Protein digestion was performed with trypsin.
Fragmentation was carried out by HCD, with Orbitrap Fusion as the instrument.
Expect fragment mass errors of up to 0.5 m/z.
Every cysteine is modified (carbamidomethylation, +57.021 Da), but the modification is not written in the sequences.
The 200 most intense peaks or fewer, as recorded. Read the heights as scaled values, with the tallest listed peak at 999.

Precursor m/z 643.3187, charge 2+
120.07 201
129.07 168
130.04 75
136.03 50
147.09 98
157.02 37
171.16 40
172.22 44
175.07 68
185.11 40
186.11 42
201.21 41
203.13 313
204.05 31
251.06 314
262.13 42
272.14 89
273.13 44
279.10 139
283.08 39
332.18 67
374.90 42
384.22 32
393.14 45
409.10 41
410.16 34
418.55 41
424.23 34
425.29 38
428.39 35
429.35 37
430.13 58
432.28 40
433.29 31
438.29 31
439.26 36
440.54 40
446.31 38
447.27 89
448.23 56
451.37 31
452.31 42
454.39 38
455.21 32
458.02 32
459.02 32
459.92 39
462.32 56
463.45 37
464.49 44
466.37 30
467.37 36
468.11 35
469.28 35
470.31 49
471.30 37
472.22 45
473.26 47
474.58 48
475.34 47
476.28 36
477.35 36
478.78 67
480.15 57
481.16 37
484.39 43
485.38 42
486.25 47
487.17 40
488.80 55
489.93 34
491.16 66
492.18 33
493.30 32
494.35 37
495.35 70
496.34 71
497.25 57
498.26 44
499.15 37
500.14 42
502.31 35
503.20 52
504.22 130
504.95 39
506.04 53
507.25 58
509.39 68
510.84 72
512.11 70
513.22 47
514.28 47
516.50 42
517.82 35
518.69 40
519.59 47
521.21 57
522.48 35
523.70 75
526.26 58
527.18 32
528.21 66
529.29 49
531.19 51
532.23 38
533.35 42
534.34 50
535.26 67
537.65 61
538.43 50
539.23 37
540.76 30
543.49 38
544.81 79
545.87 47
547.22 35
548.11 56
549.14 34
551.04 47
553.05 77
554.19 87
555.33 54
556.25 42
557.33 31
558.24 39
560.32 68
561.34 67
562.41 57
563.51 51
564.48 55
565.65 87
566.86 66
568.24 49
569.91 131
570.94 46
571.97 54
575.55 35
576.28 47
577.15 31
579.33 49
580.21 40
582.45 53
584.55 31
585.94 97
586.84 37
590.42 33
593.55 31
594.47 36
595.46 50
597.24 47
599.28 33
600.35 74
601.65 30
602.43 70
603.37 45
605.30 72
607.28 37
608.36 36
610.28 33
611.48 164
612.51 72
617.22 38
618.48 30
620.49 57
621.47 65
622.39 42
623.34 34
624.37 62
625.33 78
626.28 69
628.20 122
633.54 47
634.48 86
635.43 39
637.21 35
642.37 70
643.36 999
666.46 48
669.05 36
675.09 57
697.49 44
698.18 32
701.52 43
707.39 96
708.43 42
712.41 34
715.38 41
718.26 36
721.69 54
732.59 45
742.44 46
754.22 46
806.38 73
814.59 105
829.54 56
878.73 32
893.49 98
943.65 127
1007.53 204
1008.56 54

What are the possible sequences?
FMNSVM(+15.99)LDGKK
Match confidence: secure, 99%

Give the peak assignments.
- 147.09: y1 +K
- 332.18: y3 +GK
- 447.27: y4 +D
- 560.32: y5 +L
- 707.39: y6 +M(+15.99)
- 806.38: y7 +V
- 893.49: y8 +S
- 1007.53: y9 +N
- 504.22: y9++
- 569.91: y10++ +M
- 279.10: b2 +FM
- 393.14: b3 +N
- 480.15: b4 +S
- 579.33: b5 +V
- 129.07: y1-H2O
- 251.06: a2
- 634.48: prec-H2O++
- 708.43: y6 isotope
- 1008.56: y9 isotope

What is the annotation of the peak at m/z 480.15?
The peak at m/z 480.15 is b4: the first 4 residues (FMNS), charge 1+.